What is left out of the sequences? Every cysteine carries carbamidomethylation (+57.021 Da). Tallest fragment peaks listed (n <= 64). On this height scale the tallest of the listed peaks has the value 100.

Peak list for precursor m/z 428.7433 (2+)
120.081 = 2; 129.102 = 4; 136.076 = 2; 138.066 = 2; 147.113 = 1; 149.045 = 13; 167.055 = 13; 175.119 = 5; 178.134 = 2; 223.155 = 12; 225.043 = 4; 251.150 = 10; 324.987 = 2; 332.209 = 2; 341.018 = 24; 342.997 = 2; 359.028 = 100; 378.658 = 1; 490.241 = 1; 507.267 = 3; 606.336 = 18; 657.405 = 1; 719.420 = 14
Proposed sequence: HLVNFAR
Est. probability: 0.99
Next best: none in contention
Formula: C39H61N13O9 | Share of listed intensity explained: 28% | Bonds covered: 4 of 6 | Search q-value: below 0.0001 | Precursor neutral mass: 855.472 Da
What each peak is:
y5	606.336
y6	719.420
a2	223.155
b2	251.150
y1	175.119
y4	507.267
b3-H2O	332.209
immonium F	120.081
y4-NH3	490.241

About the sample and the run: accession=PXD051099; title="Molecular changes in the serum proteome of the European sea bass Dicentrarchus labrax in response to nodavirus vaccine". Biological source: Dicentrarchus labrax. The sample: material: blood serum. Digestion protease: trypsin. Measurements were performed with Orbitrap Exploris 480 as the instrument.